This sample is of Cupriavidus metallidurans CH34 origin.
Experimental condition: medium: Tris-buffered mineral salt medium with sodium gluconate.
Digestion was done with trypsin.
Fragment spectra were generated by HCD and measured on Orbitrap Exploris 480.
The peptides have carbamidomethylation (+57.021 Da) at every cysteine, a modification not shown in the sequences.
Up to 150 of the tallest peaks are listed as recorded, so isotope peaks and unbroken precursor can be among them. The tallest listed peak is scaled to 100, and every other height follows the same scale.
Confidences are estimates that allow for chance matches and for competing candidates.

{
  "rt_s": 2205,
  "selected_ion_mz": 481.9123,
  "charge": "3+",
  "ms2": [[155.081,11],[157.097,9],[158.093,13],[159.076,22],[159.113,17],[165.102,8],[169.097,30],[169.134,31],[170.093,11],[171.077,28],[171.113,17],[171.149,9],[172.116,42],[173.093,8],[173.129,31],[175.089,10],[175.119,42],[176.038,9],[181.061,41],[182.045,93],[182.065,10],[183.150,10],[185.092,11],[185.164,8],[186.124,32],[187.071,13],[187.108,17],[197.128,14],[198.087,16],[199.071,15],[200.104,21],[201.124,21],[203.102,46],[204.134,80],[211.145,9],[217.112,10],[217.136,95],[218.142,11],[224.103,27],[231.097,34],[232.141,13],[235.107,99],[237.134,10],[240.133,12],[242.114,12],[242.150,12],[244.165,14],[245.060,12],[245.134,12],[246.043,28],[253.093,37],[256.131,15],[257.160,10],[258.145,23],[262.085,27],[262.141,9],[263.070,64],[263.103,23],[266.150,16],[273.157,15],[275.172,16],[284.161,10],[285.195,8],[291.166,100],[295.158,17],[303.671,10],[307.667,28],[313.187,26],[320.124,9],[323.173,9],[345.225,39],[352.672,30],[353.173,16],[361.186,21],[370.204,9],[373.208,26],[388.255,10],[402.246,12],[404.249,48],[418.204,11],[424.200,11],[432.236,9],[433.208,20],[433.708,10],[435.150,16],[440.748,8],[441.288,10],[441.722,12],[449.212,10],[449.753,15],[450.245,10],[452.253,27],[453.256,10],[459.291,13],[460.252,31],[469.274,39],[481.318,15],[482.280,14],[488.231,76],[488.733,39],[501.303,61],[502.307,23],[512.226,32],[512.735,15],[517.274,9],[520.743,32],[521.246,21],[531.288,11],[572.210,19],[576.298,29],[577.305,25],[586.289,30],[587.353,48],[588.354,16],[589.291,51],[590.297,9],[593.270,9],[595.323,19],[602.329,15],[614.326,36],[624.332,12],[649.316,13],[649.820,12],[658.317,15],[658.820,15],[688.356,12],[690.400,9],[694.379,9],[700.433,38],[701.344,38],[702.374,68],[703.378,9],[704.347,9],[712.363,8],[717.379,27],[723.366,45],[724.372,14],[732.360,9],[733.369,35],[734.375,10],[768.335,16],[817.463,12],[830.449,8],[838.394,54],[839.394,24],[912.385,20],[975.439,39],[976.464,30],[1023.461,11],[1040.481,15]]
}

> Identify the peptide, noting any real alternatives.
KGSPVHDFGDLSGK - 99%

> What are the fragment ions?
* 169.097 = b2-NH3
* 186.124 = b2
* 187.108 = y2-NH3
* 204.134 = y2
* 224.103 = int GSP-H2O
* 240.133 = int LSG-H2O
* 242.114 = int GSP
* 256.131 = b3-NH3
* 258.145 = int LSG
* 266.150 = int SPV-H2O
* 273.157 = b3
* 284.161 = int SPV
* 291.166 = y3
* 295.158 = b6-NH3++
* 303.671 = b6++
* 320.124 = int DFG
* 352.672 = b7-NH3++
* 353.173 = b7-NH3++ 13C
* 361.186 = b7++
* 370.204 = b4
* 404.249 = y4
* 433.208 = int FGDL
* 435.150 = int DFGD
* 449.212 = int PVHD
* 452.253 = b5-NH3
* 453.256 = b5-NH3 13C
* 469.274 = b5
* 488.231 = y9++
* 488.733 = y9++ 13C
* 512.226 = b10-NH3++
* 520.743 = b10++
* 521.246 = b10++ 13C
* 576.298 = y6
* 586.289 = y11++
* 649.316 = b13++
* 649.820 = b13++ 13C
* 658.317 = y13++
* 658.820 = y13++ 13C
* 723.366 = y7
* 724.372 = y7 13C
* 838.394 = y8
* 839.394 = y8 13C
* 975.439 = y9
* 1023.461 = b10-NH3
* 1040.481 = b10

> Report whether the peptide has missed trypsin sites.
It contains 1, located after K1.

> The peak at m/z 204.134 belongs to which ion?
You are looking at y2 at m/z 204.134, which corresponds to the last 2 residues (GK), charge 1+.

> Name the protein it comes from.
Glutamate and aspartate transporter subunit periplasmic-binding component of ABC superfamily (gltI, Q1LRJ8), residues 141 to 154.